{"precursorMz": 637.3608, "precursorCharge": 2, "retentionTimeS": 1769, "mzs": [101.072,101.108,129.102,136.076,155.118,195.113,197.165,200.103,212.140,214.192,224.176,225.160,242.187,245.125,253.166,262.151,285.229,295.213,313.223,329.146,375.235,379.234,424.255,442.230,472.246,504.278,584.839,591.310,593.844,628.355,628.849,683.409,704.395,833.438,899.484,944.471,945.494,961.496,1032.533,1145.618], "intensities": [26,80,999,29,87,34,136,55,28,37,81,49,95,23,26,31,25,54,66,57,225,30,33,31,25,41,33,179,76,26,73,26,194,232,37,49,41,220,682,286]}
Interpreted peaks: immonium Q at 101.072, a1 at 101.108, AQ internal at 200.103, a2 at 214.192, b2-H2O at 224.176, b2-NH3 at 225.160, b2 at 242.187, y2-NH3 at 245.125, y2 at 262.151, a3 at 285.229, b3-H2O at 295.213, b3 at 313.223, AQE internal at 329.146, y3 at 375.235, b4-NH3 at 424.255, LAQE internal at 442.230, y8-H2O++ at 472.246, y4 at 504.278, b10++ at 584.839, y5 at 591.310, precursor-H2O++ at 628.355, precursor-NH3++ at 628.849, b6 at 683.409, y6 at 704.395, y7 at 833.438, b8 at 899.484, y8-NH3 at 944.471, y8 at 961.496, y9 at 1032.533, y10 at 1145.618
Best hit: KLAQEISELRS
How sure: 0.99
Mods: none
Formula: C54H96N16O19
Monoisotopic mass: 1272.7038 Da
Error: +2.6 ppm
Backbone bonds with an ion: 10 of 10
Residues whose order the peaks leave open: none

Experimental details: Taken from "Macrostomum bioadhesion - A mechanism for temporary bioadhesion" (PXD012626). The sample was sourced from Macrostomum lignano. Experimental condition: strain: DV1; material: tail tissue; extract: deglycosylated. Protein cleavage by Lys-N. Setup: Q Exactive, HCD.